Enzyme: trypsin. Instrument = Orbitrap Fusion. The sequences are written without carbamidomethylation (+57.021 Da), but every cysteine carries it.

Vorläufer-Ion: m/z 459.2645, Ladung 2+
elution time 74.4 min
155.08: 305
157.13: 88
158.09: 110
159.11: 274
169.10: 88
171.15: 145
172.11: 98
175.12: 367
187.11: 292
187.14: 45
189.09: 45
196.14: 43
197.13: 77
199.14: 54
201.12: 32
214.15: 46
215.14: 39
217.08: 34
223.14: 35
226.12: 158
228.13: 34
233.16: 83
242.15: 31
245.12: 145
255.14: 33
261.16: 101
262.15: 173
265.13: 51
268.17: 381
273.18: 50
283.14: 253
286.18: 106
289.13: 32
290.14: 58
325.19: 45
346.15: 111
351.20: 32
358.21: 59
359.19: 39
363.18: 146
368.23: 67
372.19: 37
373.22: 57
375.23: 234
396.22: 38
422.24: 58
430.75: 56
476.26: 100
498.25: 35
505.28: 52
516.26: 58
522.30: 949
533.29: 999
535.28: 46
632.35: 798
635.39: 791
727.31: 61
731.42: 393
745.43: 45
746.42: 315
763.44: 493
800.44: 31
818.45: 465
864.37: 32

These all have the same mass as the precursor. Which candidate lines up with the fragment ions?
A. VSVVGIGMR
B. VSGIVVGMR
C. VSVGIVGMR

Answer: A
b and y ions matched in the spectrum: 9 for A, 5 for B and 7 for C.

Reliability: 99%
Marked peaks:
158.09 → y1-NH3+
159.11 → a2+
169.10 → b2-H2O+
171.15 → int(VV-CO)
175.12 → y1+
187.11 → b2+
199.14 → int(VV)
228.13 → int(GIG)
268.17 → b3-H2O+
286.18 → b3+
289.13 → y2-NH3+
346.15 → y3-NH3+
363.18 → y3+
476.26 → y4+
516.26 → y5-NH3+
533.29 → y5+
632.35 → y6+
731.42 → y7+
800.44 → y8-H2O+
818.45 → y8+